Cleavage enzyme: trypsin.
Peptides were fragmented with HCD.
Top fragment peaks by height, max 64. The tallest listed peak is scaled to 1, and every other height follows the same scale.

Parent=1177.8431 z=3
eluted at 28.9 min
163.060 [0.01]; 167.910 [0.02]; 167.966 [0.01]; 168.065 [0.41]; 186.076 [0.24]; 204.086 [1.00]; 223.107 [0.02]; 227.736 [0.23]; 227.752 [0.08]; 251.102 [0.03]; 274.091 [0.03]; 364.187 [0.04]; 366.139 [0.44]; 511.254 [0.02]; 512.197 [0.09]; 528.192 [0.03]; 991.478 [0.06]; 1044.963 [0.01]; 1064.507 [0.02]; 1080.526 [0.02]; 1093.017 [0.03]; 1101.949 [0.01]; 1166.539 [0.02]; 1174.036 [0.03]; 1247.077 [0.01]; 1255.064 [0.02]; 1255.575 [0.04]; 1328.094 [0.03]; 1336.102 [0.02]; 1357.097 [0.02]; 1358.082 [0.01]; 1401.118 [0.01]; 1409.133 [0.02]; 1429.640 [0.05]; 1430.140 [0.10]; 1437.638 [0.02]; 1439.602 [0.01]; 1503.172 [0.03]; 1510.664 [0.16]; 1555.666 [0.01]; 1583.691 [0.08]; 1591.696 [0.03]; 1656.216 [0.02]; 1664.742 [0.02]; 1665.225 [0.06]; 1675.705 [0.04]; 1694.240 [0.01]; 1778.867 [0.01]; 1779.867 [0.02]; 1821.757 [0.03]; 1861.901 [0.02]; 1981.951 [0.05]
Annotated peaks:
mz,ion
251.102,b2
364.187,b3
511.254,b4
223.107,a2
168.065,HexNAc-2H2O
186.076,HexNAc-H2O
204.086,HexNAc
366.139,HexHexNAc
512.197,HexHexNAcFuc
528.192,Hex2HexNAc
991.478,Y1++
1064.507,Y1+Fuc++
1093.017,Y2++
1174.036,Y3++
1255.064,Y4++
1336.102,Y5++
1778.867,Y0
1981.951,Y1
1255.575,Y4++ iso1
1779.867,Y0 iso1
Peptide matches:
1) SYIFIYDGNKNSTTR carrying about 1753 Da of N-glycan of unsettled composition | probable